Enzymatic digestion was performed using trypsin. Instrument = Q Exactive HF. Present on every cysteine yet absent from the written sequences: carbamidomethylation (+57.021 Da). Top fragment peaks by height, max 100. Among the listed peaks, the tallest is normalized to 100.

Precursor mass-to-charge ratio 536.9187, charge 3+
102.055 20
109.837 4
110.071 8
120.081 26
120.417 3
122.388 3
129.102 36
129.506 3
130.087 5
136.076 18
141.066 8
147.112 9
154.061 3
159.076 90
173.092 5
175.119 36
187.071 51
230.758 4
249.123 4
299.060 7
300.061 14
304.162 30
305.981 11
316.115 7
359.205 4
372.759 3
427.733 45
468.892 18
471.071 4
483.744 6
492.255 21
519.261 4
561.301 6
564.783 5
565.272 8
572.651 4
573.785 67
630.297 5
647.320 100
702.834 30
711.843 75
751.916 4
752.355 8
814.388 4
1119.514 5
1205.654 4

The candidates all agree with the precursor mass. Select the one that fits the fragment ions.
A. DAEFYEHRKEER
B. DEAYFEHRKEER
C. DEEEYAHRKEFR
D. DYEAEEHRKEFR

Option A. Matched ions (b and y): 11 for A, 8 for B, 1 for C and 1 for D.

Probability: 99%
Fragment assignments: immonium E at 102.06, immonium H at 110.07, immonium F at 120.08, immonium Y at 136.08, a(2) at 159.08, y(1) at 175.12, b(2) at 187.07, y(2) at 304.16, b(3) at 316.12, y(5)²⁺ at 359.21, y(6)²⁺ at 427.73, y(7)-NH3²⁺ at 483.74, y(7)²⁺ at 492.26, y(4) at 561.30, y(8)-H2O²⁺ at 564.78, y(8)-NH3²⁺ at 565.27, y(8)²⁺ at 573.79, y(9)²⁺ at 647.32, y(10)-H2O²⁺ at 702.83, y(10)²⁺ at 711.84